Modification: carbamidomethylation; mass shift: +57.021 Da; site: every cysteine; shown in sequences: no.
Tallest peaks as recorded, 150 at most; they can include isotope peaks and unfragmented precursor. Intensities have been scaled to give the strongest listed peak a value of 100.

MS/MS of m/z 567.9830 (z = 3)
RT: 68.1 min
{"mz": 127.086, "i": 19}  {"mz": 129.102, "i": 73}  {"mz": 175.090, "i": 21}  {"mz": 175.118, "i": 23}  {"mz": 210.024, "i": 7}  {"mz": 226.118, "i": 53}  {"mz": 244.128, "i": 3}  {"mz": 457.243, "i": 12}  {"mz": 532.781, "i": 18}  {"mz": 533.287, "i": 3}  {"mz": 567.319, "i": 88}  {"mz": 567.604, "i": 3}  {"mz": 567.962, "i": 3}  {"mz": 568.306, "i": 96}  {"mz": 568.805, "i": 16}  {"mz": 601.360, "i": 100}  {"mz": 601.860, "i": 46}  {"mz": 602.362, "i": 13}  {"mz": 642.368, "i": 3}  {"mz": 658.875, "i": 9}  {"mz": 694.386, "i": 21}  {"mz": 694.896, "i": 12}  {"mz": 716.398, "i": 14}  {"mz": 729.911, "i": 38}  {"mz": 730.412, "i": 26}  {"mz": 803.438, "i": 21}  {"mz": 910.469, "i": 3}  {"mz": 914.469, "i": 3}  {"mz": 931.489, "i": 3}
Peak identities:
- y(1), 175.118
- b(2)-18, 226.118
- b(2), 244.128
- y(10)^2, 601.360
- y(10)^2 isotope, 601.860
- y(10)^2 2nd isotope, 602.362
- y(5), 642.368
- y(11)^2, 658.875
- y(12)^2, 694.386
- y(13)^2, 729.911
- y(13)^2 isotope, 730.412
Candidate: DKAADPIIVHPDVRR
Certainty: 90%
Mods: none | Molecular formula: C74H124N24O22 | Backbone bonds with an ion: 6 of 14 | Stretches of unproven order: D1-K2, P6-H10, P11-R14

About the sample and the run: Species: Pseudomonas putida KT2440. Recorded for this sample: strain: PaW85 (KT2440 isogenic); material: whole cells; genotype: rluA deletion; medium: M9 glucose + casamino acids; time: mid-log phase. Proteolysis was carried out with trypsin. Instrument: LTQ Orbitrap XL.